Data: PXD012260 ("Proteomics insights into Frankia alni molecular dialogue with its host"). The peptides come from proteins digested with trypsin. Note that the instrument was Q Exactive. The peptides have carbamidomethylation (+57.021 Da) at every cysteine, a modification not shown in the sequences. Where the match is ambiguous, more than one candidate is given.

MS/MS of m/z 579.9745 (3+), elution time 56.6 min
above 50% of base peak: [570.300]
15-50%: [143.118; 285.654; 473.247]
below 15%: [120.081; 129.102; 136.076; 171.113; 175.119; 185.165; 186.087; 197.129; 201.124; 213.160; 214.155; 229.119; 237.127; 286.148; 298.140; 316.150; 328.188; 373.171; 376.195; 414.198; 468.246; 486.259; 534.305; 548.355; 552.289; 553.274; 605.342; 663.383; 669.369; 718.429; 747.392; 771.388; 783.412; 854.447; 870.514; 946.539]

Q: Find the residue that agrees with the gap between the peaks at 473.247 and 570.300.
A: A difference of 97.053 is observed; it matches proline (P), residue mass 97.053.

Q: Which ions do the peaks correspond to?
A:
ion	m/z
a2	143.12
b2	171.11
y1	175.12
internal AN	186.09
internal VP	197.13
internal SL	201.12
internal LD	229.12
y5 2+	237.13
y6 2+	285.65
internal LDS-H2O	298.14
internal LDS	316.15
b4	373.17
y4	376.20
internal DIAN	414.20
b5-H2O	468.25
y5	473.25
b5	486.26
y6-H2O	552.29
y6-NH3	553.27
y6	570.30
y7	669.37
b8	771.39
y8	783.41
y9	854.45

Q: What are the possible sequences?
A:
  GLDSLVADIANVPPGGSR (99%)
Probably mixed in: VIDLLAPYVR (2+), giving b2 213.16, b3 328.19, y4 534.31, y5 605.34, y6 718.43, y8 946.54